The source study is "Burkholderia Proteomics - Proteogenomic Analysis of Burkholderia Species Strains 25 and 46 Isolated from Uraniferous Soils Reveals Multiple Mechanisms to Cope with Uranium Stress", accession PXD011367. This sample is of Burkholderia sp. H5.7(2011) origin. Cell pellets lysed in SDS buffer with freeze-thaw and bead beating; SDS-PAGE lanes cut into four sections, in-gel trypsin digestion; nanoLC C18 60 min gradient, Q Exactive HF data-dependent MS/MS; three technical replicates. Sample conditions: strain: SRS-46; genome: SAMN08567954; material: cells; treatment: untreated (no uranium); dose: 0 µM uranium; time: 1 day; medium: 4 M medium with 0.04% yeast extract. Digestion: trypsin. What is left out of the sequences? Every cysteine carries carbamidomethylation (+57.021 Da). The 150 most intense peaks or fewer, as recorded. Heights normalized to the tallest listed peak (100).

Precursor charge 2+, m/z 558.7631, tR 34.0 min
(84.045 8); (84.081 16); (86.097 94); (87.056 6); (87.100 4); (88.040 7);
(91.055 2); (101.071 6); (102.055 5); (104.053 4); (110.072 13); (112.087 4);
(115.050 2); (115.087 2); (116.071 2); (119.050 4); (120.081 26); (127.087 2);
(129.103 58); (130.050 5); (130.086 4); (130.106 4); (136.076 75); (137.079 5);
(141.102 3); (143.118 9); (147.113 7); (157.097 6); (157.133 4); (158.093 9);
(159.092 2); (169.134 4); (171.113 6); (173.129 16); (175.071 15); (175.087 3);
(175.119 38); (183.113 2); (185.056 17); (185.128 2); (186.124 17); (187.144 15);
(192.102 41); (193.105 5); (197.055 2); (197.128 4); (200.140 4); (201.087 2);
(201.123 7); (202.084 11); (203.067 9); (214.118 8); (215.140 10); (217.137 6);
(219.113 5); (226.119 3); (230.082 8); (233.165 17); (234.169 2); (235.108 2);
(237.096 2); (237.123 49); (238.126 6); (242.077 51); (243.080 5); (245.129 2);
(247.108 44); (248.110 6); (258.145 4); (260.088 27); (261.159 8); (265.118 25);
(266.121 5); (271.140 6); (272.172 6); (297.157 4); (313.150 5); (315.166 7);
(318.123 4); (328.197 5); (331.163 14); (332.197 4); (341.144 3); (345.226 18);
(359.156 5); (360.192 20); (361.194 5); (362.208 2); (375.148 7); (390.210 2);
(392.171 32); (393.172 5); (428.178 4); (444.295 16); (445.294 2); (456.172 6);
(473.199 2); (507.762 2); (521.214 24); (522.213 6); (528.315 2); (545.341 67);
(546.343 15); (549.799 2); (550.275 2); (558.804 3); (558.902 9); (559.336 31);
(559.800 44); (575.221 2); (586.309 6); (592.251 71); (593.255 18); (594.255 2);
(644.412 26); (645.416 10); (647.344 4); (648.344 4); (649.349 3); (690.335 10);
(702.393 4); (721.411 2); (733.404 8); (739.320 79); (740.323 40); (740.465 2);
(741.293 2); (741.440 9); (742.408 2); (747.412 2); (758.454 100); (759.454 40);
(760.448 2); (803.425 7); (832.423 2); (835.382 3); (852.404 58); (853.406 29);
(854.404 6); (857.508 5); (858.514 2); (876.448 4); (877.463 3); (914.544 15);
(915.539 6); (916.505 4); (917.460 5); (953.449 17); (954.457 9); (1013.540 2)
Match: YTLFAEGCR (confident)
Formula: C49H73N13O15S; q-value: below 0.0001; Neutral mass: 1115.512 Da
Peak annotations:
175.119,y1
392.171,y3
521.214,y4
592.251,y5
739.320,y6
852.404,y7
953.449,y8
265.118,b2
158.093,y1-NH3
318.123,y2-NH3
375.148,y3-NH3
575.221,y5-NH3
835.382,y7-NH3
247.108,b2-H2O
360.192,b3-H2O
237.123,a2
187.144,internal TL-CO
197.128,internal TL-H2O
201.087,internal AE
215.140,internal TL
219.113,internal FA
233.165,internal LF-CO
261.159,internal LF
332.197,internal LFA
362.208,internal TLF
84.045,imm. E-H2O
86.097,imm. L/I
102.055,imm. E
112.087,imm. R-NH3
120.081,imm. F
136.076,imm. Y
87.100,imm. L/I M+1
137.079,imm. Y M+1
234.169,internal LF-CO M+1
238.126,a2 M+1
248.110,b2-H2O M+1
266.121,b2 M+1
361.194,b3-H2O M+1
393.172,y3 M+1
522.213,y4 M+1
593.255,y5 M+1
594.255,y5 M+2
740.323,y6 M+1
853.406,y7 M+1
854.404,y7 M+2
954.457,y8 M+1